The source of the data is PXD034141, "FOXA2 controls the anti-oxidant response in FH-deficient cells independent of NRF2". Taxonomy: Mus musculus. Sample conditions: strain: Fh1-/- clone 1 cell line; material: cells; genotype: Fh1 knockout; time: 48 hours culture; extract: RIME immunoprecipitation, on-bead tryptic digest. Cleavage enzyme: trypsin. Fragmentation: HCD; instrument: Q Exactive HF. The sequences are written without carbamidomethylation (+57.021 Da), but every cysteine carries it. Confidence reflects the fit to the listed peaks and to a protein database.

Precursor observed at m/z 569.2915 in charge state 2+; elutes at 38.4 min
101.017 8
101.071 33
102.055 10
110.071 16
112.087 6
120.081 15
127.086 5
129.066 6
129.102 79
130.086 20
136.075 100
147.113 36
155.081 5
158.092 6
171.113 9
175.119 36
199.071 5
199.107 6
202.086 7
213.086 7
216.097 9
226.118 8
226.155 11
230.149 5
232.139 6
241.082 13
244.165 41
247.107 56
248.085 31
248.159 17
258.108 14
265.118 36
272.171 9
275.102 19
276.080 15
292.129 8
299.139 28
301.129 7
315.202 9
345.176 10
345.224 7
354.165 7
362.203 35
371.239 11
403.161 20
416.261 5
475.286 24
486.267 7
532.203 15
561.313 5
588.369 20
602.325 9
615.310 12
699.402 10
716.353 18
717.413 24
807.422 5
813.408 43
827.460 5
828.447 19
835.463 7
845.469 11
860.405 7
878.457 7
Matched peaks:
| m/z | ion |
|---|---|
| 147.113 | y1 |
| 248.159 | y2 |
| 362.203 | y3 |
| 475.286 | y4 |
| 588.369 | y5 |
| 717.413 | y6 |
| 845.469 | y7 |
| 129.102 | y1-H2O |
| 130.086 | y1-NH3 |
| 230.149 | y2-H2O |
| 345.176 | y3-NH3 |
| 699.402 | y6-H2O |
| 827.460 | y7-H2O |
| 828.447 | y7-NH3 |
| 275.102 | b2-H2O |
| 403.161 | b3-H2O |
| 532.203 | b4-H2O |
| 102.055 | a1 |
| 265.118 | a2 |
| 101.071 | Q immonium |
| 136.075 | Y immonium |
Proposed sequence: EYQELLNTK
Assignment confidence: 99%
PTMs: none
Theoretical neutral mass: 1136.5714 Da
Mass error: -2.6 ppm
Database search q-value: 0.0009
Taxon: Mus musculus
Order not fixed by the main ion series: E1-Y2
Probable co-eluting peptide: YYPTEDVPR/2 at m/z 570.27, with y1 175.119, y2 272.171, y3 371.239, y4 486.267, y5 615.310, y6 716.353, y7 813.408